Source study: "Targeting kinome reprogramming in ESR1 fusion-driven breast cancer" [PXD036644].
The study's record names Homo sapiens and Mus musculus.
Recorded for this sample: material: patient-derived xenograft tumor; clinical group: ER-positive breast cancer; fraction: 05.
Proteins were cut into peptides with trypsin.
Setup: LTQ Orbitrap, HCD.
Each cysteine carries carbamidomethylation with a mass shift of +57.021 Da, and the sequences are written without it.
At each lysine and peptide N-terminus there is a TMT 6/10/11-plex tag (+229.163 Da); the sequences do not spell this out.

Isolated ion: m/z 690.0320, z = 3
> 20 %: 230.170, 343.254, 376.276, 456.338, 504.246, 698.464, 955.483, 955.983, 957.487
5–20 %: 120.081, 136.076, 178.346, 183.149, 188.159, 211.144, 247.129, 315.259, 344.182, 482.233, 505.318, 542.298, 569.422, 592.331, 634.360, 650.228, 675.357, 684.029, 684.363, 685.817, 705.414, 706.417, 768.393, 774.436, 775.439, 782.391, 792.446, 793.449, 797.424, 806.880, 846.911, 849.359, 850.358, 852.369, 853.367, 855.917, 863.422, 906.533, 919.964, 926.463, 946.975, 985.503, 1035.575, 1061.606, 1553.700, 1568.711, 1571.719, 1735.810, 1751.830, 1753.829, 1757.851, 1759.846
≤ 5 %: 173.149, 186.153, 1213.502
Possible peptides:
1. LLLEFTDTSYEEK and a sodium ion in place of a proton (+21.982 Da), position not fixed by the fragments (fairly high, 90%)
Protein: Glutathione S-transferase Mu 3 (GSTM3, P21266)
Species: Homo sapiens
Precursor neutral mass: 2067.074 Da
Fragment assignments:
* 376.276 = y1
* 505.318 = y2
* 634.360 = y3
* 797.424 = y4
* 985.503 = y6
* 685.817 = y9^2+
* 806.880 = y11^2+
* 863.422 = y12^2+
* 343.254 = b1
* 456.338 = b2
* 569.422 = b3
* 698.464 = b4
* 315.259 = a1
* 684.029 = precursor-H2O^3+
* 684.363 = precursor-NH3^3+
* 120.081 = immonium F
* 136.076 = immonium Y
* 230.170 = tag ion